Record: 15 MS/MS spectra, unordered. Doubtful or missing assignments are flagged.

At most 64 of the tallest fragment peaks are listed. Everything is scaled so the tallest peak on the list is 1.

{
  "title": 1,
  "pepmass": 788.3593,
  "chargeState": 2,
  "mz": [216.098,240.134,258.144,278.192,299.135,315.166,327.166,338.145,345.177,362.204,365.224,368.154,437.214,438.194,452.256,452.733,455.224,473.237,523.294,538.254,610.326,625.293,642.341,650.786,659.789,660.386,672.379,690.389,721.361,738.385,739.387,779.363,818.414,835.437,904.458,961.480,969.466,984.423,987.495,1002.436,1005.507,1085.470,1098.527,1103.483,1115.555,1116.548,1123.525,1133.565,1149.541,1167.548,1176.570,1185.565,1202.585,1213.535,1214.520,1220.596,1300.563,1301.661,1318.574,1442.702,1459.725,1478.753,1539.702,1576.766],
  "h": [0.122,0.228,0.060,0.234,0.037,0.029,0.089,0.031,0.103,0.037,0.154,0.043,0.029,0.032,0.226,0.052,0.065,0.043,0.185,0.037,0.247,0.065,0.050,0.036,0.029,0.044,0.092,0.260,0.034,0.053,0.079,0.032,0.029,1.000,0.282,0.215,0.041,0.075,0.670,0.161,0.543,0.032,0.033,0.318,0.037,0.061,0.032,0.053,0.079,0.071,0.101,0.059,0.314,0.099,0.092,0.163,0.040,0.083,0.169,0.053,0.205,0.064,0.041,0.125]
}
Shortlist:
#1 ASVSQTS(ph)PQSASSPR(+6), probability 0.99
Molecular formula: C53[13C]6H101N20O28P
Matched intensity: 62%
Order taken from the database: A1-V3, P14-R15
Fragment annotation:
y2: 278.192
y3: 365.224
y4: 452.256
y5: 523.294
y6: 610.326
y7: 738.385
y8: 835.437
y9: 1002.436
y10: 1103.483
y12: 1318.574
y12 2+: 659.789
b3: 258.144
b4: 345.177
b5: 473.237
y7-NH3: 721.361
y8-NH3: 818.414
y9-H3PO4: 904.458
y9-H2O: 984.423
y9-H3PO4 2+: 452.733
y10-H3PO4: 1005.507
y10-H2O: 1085.470
y11-H3PO4: 1133.565
y11-H2O: 1213.535
y11-NH3: 1214.520
y12-H3PO4: 1220.596
y12-H2O: 1300.563
y12-H2O 2+: 650.786
b3-H2O: 240.134
b4-H2O: 327.166
b5-H2O: 455.224
internal SQ: 216.098
internal VSQ: 315.166

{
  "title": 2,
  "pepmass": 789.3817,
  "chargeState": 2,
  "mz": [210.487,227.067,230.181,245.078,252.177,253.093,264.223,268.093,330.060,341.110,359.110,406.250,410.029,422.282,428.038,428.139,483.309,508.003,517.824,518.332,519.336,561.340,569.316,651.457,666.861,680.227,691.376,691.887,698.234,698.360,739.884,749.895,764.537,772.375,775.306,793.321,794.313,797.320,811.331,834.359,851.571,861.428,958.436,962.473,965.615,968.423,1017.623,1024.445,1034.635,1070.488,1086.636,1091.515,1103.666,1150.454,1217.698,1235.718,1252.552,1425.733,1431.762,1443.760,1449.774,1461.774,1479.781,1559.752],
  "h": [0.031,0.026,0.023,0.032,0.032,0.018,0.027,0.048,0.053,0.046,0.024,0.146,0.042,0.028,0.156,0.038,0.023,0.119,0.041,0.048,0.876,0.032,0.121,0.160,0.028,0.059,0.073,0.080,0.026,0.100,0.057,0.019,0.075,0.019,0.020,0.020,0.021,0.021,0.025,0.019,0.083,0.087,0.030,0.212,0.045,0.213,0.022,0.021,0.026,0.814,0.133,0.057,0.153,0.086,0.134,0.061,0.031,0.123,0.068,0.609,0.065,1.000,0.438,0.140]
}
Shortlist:
#1 EDNSS(ph)NSLK(+4)PGLAR(+6), probability 0.90
#2 EDNS(ph)SNSLK(+4)PGLAR(+6), probability 0.05
Same sequence; the site is what is uncertain.
Molecular formula: C54[13C]6H99[2H]4N20O27P
Matched intensity: 22%
Order taken from the database: E1-D2, N3-S5, G11-L12, A13-R14
Fragment annotation (top candidate):
y2: 252.177
y4: 422.282
y5: 519.336
y6: 651.457
y7: 764.537
y8: 851.571
y9: 965.615
y9 2+: 483.309
b2: 245.078
y10-H3PO4: 1034.635
y10-H3PO4 2+: 517.824
y11-H3PO4 2+: 561.340
y12-H3PO4: 1235.718
b2-H2O: 227.067
b3-H2O: 341.110
b4-H2O: 428.139

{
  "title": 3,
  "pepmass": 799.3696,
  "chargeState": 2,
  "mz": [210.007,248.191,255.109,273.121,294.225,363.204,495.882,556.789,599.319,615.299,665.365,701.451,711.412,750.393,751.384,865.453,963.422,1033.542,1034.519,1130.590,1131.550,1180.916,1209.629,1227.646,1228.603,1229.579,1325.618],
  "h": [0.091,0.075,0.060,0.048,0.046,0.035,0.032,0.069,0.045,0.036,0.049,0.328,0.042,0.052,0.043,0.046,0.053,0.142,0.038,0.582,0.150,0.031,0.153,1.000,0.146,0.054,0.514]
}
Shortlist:
#1 GSQPPPAAESQSS(ph)LR(+6), probability 0.35
#2 GSQPPPAAES(ph)QSSLR(+6), probability 0.35
#3 GSQPPPAAESQS(ph)SLR(+6), probability 0.20
Same sequence; the site is what is uncertain.
Fragment annotation (top candidate):
y2: 294.225
y8: 963.422
y12: 1325.618
b3: 273.121
y6-H3PO4: 665.365
y8-H3PO4: 865.453
y10-H3PO4: 1033.542
y11-H3PO4: 1130.590
y12-H3PO4: 1227.646
b3-H2O: 255.109
precursor-H3PO4 2+: 750.393
internal PPPA: 363.204

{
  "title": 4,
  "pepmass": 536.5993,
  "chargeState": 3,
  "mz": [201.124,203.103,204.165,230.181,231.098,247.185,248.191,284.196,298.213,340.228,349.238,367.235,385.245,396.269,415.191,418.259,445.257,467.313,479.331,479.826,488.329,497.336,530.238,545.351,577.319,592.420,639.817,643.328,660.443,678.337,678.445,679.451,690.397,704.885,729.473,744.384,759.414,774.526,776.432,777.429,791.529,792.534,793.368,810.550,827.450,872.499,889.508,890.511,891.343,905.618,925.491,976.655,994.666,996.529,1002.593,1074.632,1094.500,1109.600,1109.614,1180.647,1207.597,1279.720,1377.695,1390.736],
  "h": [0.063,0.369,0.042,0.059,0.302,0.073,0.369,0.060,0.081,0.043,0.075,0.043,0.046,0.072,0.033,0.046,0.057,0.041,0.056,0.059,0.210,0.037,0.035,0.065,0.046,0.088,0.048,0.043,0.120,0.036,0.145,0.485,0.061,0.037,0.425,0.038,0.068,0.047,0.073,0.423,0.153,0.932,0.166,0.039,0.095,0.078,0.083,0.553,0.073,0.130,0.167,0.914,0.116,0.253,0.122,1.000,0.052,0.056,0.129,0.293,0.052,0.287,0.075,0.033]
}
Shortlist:
#1 TEVALAK(+4)DMES(ph)PTK(+4), probability 0.90
#2 TEVALAK(+4)DMES(ph)TPK(+4), probability 0.10
The peaks leave doubt about the order of one residue pair.
Molecular formula: C64H103[2H]8N16O27PS
Matched intensity: 24%
Order taken from the database: T1-E2, A6-K7, D8-S11, P12-K14
Fragment annotation (top candidate):
y3: 349.238
y7: 891.343
y9: 1094.500
y10: 1207.597
y11 2+: 639.817
y12: 1377.695
b2: 231.098
y4-H3PO4: 418.259
y6-H3PO4: 678.337
y7-H3PO4: 793.368
y8-H3PO4: 925.491
y9-H3PO4: 996.529
y10-H3PO4: 1109.614
y11-H3PO4: 1180.647
y12-H3PO4: 1279.720
y13-H3PO4 2+: 704.885
a2: 203.103
internal VAL: 284.196

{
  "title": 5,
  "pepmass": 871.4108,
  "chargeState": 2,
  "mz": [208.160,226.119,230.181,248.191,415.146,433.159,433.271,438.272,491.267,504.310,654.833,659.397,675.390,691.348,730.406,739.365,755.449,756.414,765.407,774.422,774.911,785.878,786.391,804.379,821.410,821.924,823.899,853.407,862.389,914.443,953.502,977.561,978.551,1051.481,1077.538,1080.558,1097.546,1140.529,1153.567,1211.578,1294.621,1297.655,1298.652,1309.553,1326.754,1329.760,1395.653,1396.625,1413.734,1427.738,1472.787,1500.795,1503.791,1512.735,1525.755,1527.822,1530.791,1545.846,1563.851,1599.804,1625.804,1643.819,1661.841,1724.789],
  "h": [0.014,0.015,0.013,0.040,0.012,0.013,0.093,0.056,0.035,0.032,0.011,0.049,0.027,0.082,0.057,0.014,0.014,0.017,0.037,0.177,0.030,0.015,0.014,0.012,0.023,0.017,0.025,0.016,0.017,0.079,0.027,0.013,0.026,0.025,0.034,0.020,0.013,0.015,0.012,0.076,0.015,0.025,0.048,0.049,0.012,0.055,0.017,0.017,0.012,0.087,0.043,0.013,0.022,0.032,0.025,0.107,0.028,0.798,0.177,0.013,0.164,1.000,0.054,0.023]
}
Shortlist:
#1 R(+6)VNDAEPGS(ph)PEAPQGK(+4), probability 0.90
Molecular formula: C62[13C]6H107[2H]4N22O29P
Matched intensity: 14%
Order taken from the database: R1-D4, A5-E6, P7-S9, P10-E11, P13-Q14, G15-K16
Fragment annotation:
y2: 208.160
y4: 433.271
y5: 504.310
y7: 730.406
y10: 1051.481
b4: 491.267
b6: 691.348
b12: 1309.553
y10-H3PO4: 953.502
b9-H3PO4: 914.443
b11-H3PO4: 1140.529
b12-H3PO4: 1211.578

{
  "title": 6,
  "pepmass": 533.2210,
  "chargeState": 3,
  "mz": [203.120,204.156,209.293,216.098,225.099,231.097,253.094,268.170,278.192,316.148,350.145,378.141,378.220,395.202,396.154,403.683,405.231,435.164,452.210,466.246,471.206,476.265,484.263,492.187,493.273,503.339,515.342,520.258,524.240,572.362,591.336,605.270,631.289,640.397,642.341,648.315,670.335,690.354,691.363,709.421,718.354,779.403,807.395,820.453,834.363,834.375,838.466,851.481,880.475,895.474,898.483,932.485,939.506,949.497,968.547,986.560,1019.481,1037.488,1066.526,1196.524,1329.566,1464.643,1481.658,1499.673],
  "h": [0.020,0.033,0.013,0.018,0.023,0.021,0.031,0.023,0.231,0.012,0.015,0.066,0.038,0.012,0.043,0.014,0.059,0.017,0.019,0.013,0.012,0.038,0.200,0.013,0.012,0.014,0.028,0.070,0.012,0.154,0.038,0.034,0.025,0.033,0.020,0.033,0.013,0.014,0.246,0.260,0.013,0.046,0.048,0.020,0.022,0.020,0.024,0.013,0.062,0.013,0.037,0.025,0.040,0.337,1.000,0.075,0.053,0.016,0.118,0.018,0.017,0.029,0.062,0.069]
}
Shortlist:
#1 GLDHSSS(ph)WQDHSR(+6), probability 0.55
#2 GLDHS(ph)SSWQDHSR(+6), probability 0.10
#3 GLDHSS(ph)SWQDHSR(+6), probability 0.10
Same sequence; the site is what is uncertain.
Fragment annotation (top candidate):
y2: 268.170
y3: 405.231
y3 2+: 203.120
y4: 520.258
y5: 648.315
y5-NH3: 631.289
y5-NH3 2+: 316.148
y7-H3PO4 2+: 452.210
y11-H3PO4: 1329.566

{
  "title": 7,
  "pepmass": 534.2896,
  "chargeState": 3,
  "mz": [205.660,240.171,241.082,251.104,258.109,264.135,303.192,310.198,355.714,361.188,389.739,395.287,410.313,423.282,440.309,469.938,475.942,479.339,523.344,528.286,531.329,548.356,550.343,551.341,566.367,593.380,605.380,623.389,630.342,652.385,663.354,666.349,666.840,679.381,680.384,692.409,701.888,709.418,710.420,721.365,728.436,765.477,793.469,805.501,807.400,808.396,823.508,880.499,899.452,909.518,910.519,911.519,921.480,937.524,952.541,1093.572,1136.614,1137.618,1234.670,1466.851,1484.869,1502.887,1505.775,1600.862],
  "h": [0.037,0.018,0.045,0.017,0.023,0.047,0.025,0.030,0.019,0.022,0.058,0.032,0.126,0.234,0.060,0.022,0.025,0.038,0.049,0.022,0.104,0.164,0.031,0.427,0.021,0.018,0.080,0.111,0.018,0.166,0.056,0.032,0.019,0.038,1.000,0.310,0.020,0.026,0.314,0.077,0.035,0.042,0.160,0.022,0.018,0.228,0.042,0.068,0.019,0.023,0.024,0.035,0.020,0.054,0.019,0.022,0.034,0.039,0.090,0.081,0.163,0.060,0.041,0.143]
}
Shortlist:
#1 R(+6)FIQELSGSS(ph)PK(+4)R(+6), probability 0.98
Molecular formula: C53[13C]12H106[2H]4N21O23P
Matched intensity: 66%
Order taken from the database: R1-F2, S9-S10, P11-R13
Fragment annotation:
y3: 410.313
y3 2+: 205.660
y6: 721.365
y6 2+: 361.188
y7: 808.396
y8: 921.480
b2: 310.198
b3: 423.282
b4: 551.341
b5: 680.384
b6: 793.469
b7: 880.499
b8: 937.524
y4-H3PO4: 479.339
y4-H3PO4 2+: 240.171
y5-H3PO4: 566.367
y6-H3PO4: 623.389
y7-H3PO4: 710.420
y7-H3PO4 2+: 355.714
y8-H3PO4: 823.508
y9-H3PO4: 952.541
b5-NH3: 663.354
b10-H3PO4: 1093.572
a3: 395.287
a4: 523.344
a5: 652.385
a6: 765.477
precursor-H2O 3+: 528.286
precursor: 1600.862
internal QE: 258.109

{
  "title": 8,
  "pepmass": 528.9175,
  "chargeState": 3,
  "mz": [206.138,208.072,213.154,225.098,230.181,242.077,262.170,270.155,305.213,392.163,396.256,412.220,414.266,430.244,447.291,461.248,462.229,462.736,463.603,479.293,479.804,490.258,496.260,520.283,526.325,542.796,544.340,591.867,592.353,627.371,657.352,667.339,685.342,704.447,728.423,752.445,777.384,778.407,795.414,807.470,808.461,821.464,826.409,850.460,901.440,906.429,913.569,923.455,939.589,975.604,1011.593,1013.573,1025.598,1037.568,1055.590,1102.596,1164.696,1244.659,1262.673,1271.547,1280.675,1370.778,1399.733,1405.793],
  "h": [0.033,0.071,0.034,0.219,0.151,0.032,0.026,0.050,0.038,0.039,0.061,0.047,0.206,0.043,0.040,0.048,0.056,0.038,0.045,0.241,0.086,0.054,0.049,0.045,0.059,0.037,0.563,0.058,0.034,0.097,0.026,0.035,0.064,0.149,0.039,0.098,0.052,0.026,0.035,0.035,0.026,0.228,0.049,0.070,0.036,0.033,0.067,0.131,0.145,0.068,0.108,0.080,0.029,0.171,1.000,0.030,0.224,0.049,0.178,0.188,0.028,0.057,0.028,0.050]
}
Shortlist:
#1 SHS(ph)AGR(+6)TPGR(+6)T(ph)PGK(+4), probability 0.60
#2 SHSAGR(+6)T(ph)PGR(+6)T(ph)PGK(+4), probability 0.15
Same sequence; the site is what is uncertain.
Fragment annotation (top candidate):
y3: 305.213
b2: 225.098
b7 2+: 392.163
y7-H3PO4: 704.447
y12-H3PO4: 1262.673
y13-H3PO4: 1399.733
b7-H3PO4: 685.342
precursor-H3PO4 3+: 496.260

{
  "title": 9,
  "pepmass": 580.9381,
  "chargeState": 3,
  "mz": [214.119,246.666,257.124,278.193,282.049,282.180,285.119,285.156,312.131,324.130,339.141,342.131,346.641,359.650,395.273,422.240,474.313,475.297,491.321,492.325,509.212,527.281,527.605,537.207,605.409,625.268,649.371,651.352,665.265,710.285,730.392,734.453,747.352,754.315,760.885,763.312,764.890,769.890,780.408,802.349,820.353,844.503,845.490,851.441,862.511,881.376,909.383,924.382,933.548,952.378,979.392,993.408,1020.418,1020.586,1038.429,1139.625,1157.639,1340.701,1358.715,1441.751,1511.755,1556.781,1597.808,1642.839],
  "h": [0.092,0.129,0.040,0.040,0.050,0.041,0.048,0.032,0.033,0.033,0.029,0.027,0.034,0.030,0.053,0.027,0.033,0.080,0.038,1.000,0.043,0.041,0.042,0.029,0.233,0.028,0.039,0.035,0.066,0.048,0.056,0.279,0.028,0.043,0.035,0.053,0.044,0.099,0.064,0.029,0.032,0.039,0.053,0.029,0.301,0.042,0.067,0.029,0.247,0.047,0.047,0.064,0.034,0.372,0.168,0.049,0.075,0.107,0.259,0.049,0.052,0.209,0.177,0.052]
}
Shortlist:
#1 NS(ph)TGSGHSAQELPTIR(+6), probability 0.95
Molecular formula: C61[13C]6H112N23O29P
Matched intensity: 69%
Order taken from the database: N1-S2, S5-G6, T14-R16
Fragment annotation:
y3: 395.273
y4: 492.325
y4 2+: 246.666
y5: 605.409
y6: 734.453
y7: 862.511
y8: 933.548
y9: 1020.586
y10: 1157.639
y12 2+: 651.352
y13: 1358.715
y14 2+: 730.392
b2: 282.049
y4-H2O: 474.313
y4-NH3: 475.297
y7-H2O: 844.503
y7-NH3: 845.490
y10-H2O: 1139.625
y13-H2O: 1340.701
y14-H2O: 1441.751
y15-H3PO4 2+: 764.890
b3-H3PO4: 285.119
b7-H3PO4 2+: 312.131
b8-H3PO4: 710.285
b10-H3PO4: 909.383
b11-H3PO4: 1038.429
b13-NH3 2+: 665.265
internal GSGH: 339.141

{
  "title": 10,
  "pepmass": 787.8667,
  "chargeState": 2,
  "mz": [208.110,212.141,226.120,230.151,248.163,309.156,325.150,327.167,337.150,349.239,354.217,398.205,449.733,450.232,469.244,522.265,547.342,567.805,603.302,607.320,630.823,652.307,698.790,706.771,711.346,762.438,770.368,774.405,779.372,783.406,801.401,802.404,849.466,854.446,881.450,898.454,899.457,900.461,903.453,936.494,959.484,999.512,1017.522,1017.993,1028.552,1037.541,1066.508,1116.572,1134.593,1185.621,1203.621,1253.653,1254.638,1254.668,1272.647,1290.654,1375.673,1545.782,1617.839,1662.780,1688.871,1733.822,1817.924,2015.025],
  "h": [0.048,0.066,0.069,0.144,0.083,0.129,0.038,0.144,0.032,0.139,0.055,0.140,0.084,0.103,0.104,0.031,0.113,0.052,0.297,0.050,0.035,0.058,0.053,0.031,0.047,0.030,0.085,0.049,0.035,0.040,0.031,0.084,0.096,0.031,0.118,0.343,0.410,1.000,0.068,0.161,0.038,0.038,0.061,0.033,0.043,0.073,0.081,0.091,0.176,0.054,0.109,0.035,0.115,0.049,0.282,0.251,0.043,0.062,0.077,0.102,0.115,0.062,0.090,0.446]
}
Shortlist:
#1 SVSS(ph)PTSSNTPTPTK(+4), probability 0.85
#2 SVS(ph)SPTSSNTPTPTK(+4), probability 0.10
#3 S(ph)VSSPTSSNTPTPTK(+4), probability 0.05
Same sequence; the site is what is uncertain.
Molecular formula: C61H100[2H]4N17O29P
Matched intensity: 18%
Order taken from the database: S1-S4, N9-T10, P11-T12, P13-K15
Fragment annotation (top candidate):
y3: 349.239
y5: 547.342
y7: 762.438
y8: 849.466
y9: 936.494
y10: 1037.541
y11: 1134.593
y11 2+: 567.805
y11-H2O: 1116.572
y12-H3PO4: 1203.621
y13-H3PO4: 1290.654

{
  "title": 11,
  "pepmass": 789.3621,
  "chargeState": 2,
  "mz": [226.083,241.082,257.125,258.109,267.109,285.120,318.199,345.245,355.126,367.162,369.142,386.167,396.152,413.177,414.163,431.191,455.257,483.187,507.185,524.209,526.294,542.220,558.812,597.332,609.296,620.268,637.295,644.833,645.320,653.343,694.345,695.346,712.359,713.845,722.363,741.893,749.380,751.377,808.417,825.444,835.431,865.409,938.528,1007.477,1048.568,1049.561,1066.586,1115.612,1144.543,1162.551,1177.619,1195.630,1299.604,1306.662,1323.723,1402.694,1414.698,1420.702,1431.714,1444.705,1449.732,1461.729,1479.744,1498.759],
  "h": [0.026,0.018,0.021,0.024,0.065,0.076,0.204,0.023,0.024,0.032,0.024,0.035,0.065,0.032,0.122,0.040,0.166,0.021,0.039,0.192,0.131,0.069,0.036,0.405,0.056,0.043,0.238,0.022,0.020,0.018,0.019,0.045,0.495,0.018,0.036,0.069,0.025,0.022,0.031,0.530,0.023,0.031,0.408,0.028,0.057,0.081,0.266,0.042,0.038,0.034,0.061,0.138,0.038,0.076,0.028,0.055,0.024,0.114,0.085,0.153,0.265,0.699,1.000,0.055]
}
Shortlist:
#1 SS(ph)QEQLLDAAHHR(+6), probability 0.70
#2 S(ph)SQEQLLDAAHHR(+6), probability 0.25
Same sequence; the site is what is uncertain.
Fragment annotation (top candidate):
y2: 318.199
y3: 455.257
y4: 526.294
y5: 597.332
y6: 712.359
y7: 825.444
y8: 938.528
y9: 1066.586
y10: 1195.630
y6-H2O: 694.345
y7-NH3: 808.417
y9-H2O: 1048.568
y9-NH3: 1049.561
y10-H2O: 1177.619
y11-NH3: 1306.662
y11-H2O 2+: 653.343
b3-H3PO4: 285.120
b4-H3PO4: 414.163
b5-H3PO4: 542.220
b11-H3PO4: 1162.551
b12-H3PO4: 1299.604
internal QE: 258.109
internal QEQ: 386.167

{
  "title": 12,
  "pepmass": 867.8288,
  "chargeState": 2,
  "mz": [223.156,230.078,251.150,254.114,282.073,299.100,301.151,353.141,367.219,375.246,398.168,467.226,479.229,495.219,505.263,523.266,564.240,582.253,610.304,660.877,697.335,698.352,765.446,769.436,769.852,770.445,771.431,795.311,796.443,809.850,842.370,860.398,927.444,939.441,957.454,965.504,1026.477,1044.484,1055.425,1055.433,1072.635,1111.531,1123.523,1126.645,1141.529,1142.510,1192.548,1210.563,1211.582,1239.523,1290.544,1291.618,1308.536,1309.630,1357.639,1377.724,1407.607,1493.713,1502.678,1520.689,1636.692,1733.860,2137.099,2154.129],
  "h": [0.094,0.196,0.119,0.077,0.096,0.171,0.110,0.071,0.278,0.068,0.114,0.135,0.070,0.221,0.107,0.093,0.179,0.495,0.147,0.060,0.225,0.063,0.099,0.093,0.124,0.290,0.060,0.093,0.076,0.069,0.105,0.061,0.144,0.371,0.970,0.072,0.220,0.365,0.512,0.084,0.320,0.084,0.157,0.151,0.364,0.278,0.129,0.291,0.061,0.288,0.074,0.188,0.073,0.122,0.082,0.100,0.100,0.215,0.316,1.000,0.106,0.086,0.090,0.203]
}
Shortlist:
#1 GGDVS(ph)PSPYSSSS(ph)WR(+6), probability 0.65
#2 GGDVS(ph)PSPYSSS(ph)SWR(+6), probability 0.25
#3 GGDVS(ph)PSPYSS(ph)SSWR(+6), probability 0.05
Same sequence; the site is what is uncertain.
Fragment annotation (top candidate):
y2: 367.219
y6: 795.311
y8: 1055.433
y10: 1239.523
b3: 230.078
y5-H3PO4: 610.304
y6-H3PO4: 697.335
y7-H3PO4: 860.398
y8-H3PO4: 957.454
y8-H3PO4 2+: 479.229
y9-H3PO4: 1044.484
y10-H3PO4: 1141.529
y11-H3PO4: 1308.536
y12-H3PO4: 1407.607
b5-H3PO4: 398.168
b6-H3PO4: 495.219
b7-H3PO4: 582.253
b9-H3PO4: 842.370

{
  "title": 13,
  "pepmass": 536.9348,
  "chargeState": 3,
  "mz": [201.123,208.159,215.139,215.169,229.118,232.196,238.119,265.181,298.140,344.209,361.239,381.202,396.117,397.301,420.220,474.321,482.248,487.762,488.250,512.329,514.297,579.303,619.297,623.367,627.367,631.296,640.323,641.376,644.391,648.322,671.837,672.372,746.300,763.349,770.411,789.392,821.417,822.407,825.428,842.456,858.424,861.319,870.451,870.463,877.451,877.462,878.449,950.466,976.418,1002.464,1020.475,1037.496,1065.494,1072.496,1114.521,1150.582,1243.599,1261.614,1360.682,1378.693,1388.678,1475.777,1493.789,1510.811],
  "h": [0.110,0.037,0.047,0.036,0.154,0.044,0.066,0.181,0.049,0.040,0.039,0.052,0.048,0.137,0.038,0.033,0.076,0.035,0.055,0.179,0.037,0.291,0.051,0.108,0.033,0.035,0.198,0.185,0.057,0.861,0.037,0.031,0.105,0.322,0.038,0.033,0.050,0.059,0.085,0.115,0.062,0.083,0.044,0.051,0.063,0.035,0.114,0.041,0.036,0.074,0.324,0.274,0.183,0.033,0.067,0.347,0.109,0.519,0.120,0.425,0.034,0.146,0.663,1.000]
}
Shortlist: not identified

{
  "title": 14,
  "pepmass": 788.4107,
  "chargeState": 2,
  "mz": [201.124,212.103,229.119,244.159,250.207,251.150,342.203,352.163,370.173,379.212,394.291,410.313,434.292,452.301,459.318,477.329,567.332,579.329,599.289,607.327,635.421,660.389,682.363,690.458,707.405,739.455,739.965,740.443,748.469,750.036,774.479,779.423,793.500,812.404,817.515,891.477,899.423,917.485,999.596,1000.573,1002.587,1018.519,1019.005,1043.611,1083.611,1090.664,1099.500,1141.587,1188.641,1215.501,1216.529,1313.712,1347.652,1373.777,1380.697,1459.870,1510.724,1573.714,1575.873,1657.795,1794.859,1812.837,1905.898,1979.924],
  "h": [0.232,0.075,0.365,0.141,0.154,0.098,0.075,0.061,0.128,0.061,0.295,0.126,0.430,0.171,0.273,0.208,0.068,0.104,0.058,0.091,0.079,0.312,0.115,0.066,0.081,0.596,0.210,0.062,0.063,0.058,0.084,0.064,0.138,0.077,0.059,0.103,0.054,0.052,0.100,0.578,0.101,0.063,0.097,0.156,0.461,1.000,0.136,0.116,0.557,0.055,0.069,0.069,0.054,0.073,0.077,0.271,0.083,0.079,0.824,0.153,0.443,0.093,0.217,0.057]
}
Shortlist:
#1 ASAGTPSLSAGVS(ph)PK(+4)R(+6), probability 0.85
Molecular formula: C56[13C]6H105[2H]4N20O25P
Matched intensity: 22%
Order taken from the database: A1-T5, P6-L8, S9-S13, P14-R16
Fragment annotation:
y3: 410.313
y8: 891.477
y11: 1188.641
y6-H3PO4: 635.421
y8-H3PO4: 793.500
y11-H3PO4: 1090.664
y14-H3PO4 2+: 660.389
b3-H2O: 212.103
b5-H2O: 370.173

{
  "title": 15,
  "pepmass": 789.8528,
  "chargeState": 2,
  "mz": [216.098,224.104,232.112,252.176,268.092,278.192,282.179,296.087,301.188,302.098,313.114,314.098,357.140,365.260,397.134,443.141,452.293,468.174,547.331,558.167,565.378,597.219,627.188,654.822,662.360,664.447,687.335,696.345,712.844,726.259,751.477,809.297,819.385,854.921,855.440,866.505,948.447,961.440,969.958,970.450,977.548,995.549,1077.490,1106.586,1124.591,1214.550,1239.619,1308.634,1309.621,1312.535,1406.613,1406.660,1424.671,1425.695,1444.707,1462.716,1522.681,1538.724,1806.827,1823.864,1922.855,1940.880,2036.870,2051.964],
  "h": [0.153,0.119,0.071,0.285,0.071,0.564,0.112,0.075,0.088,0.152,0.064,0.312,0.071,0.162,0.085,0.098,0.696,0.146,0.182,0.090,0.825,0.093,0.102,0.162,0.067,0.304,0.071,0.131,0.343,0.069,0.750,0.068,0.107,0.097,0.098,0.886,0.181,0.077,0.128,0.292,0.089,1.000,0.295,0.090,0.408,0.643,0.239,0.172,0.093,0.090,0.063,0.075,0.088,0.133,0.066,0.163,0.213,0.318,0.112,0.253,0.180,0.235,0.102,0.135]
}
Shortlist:
#1 ATS(ph)DEEDSVLSIAR(+6), probability 0.95
Molecular formula: C54[13C]6H102N17O30P
Matched intensity: 45%
Order taken from the database: A1-T2, A13-R14
Fragment annotation:
y2: 252.176
y3: 365.260
y4: 452.293
y5: 565.378
y6: 664.447
y7: 751.477
y8: 866.505
y9: 995.549
y10: 1124.591
y11: 1239.619
y12: 1406.613
y10-H2O: 1106.586
y12-H3PO4: 1308.634
y12-H3PO4 2+: 654.822
b4-H3PO4: 357.140

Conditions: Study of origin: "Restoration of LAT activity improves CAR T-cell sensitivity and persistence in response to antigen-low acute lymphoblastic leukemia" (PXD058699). The sample analysed here came from Homo sapiens. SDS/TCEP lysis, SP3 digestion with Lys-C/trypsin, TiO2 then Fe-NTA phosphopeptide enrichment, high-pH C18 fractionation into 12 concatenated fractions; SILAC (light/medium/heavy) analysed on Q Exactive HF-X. Digest: trypsin. Instrument | Q Exactive HF-X. The peak lists were processed by MaxQuant, which moves fragments of known charge to their 1+ m/z.